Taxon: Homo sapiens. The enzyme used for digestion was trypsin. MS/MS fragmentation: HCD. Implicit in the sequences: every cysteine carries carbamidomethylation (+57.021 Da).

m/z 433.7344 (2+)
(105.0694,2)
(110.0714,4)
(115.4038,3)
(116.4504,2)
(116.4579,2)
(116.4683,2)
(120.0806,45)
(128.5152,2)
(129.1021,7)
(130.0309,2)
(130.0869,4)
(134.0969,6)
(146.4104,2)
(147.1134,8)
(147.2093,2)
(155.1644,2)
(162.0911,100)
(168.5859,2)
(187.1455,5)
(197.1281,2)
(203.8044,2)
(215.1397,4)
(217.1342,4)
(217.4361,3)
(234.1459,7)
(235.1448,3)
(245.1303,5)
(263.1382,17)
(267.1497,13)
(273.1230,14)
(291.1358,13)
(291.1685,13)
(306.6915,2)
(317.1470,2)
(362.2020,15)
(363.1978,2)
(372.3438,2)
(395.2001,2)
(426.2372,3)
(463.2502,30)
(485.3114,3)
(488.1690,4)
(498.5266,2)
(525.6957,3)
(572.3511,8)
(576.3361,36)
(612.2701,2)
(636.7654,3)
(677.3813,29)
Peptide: [Acetyl]-FTITAGSK (confidence 0.99)
PTMs: acetylation on the N-terminus
Molecular formula: C39H63N9O13
Theoretical neutral mass: 865.4545 Da
Error: -0.3 ppm
Cleavages seen: 7 of 7
Source protein: Fatty acid-binding protein, liver (FABP1, P07148)
Location: 50-57
Organism: Homo sapiens
Order taken from the database: none
Explained peaks: 120.08: immonium F, 129.10: y1-H2O, 130.09: y1-NH3, 147.11: y1, 162.09: a1, 187.15: TI-CO internal, 197.13: TI-H2O internal, 215.14: TI internal, 234.15: y2, 263.14: a2, 273.12: b2-H2O, 291.14: b2, 291.17: y3, 317.15: TAGS internal, 362.20: y4, 463.25: y5, 576.34: y6, 677.38: y7